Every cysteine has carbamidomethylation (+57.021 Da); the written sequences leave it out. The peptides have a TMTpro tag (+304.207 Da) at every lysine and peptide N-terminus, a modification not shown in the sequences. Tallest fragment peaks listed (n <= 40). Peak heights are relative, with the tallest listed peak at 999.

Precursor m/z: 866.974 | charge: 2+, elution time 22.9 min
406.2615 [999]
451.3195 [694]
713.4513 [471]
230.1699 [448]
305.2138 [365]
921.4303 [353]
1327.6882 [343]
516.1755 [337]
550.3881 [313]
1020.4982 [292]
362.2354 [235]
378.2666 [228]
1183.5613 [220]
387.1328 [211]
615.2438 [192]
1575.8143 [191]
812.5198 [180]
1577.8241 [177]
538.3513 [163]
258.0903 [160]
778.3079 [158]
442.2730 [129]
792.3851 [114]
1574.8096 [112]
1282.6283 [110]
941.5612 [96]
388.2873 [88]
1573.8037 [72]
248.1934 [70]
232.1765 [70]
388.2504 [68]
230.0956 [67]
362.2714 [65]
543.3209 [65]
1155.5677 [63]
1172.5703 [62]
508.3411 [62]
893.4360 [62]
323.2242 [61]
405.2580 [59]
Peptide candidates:
  TPCEEVYVK - very strong, 99%
Formula: C65[13C]14H127N13[15N]4O23S | Monoisotopic mass: 1731.9363 Da | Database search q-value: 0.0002 | Protein match: Filamin-C (Flnc, Q8VHX6) | Location: 2678-2686 | Protein's organism: Mus musculus | Neutral mass: 1731.933 Da | Order not shown by the fragments: P2-E4
Explained peaks:
230.0956  int(PC-CO)
258.0903  int(PC)
305.2138  whole tag
378.2666  a1
387.1328  int(PCE)
406.2615  b1
451.3195  y1
516.1755  int(PCEE)
550.3881  y2
615.2438  int(PCEEV)
713.4513  y3
778.3079  int(PCEEVY)
792.3851  b4
812.5198  y4
893.4360  a5
921.4303  b5
941.5612  y5
1020.4982  b6
1155.5677  a7
1183.5613  b7
1282.6283  b8
1327.6882  y8

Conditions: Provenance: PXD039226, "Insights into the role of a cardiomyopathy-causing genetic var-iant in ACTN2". The specimen is from Mus musculus. The sample: strain: C57BL/6J; material: embryonic heart ventricle; time: embryonic day 15.5; multiplexed genotypes: wild type and homozygous Actn2 p.Met228Thr (6 each). Protein cleavage by trypsin. Tandem mass spectra were obtained on Q Exactive HF.